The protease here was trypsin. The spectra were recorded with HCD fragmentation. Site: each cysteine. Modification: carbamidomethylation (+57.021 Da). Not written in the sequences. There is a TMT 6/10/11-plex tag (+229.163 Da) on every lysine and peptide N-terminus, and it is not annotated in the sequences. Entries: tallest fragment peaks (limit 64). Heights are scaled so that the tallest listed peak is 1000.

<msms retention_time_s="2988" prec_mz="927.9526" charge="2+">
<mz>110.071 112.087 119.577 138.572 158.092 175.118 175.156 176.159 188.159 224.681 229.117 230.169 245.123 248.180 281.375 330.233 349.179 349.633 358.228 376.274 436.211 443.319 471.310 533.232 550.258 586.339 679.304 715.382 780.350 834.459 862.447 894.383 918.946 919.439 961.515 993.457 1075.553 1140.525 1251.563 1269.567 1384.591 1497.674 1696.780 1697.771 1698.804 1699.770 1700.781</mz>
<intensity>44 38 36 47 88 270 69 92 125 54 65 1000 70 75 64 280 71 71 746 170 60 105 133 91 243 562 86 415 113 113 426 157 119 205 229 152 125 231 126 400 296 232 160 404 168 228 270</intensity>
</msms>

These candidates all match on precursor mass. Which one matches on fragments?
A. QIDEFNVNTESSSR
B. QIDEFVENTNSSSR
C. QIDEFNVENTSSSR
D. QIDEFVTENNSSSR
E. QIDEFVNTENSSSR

QIDEFVNTENSSSR, option E.

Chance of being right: 99%
Marked peaks: 112.087 is Imm-R-NH3; 158.092 is y_1-NH3; 175.118 is y_1; 229.117 is int. ID; 230.169 is cleaved tag; 245.123 is y_2-NH3; 330.233 is a_1; 349.179 is y_3; 358.228 is b_1; 436.211 is y_4; 443.319 is a_2; 471.310 is b_2; 533.232 is y_5-NH3; 550.258 is y_5; 586.339 is b_3; 679.304 is y_6; 715.382 is b_4; 780.350 is y_7; 862.447 is b_5; 894.383 is y_8; 918.946 is precursor-H2O^2; 919.439 is precursor-NH3^2; 961.515 is b_6; 993.457 is y_9; 1075.553 is b_7; 1140.525 is y_10; 1251.563 is y_11-H2O; 1269.567 is y_11; 1384.591 is y_12; 1497.674 is y_13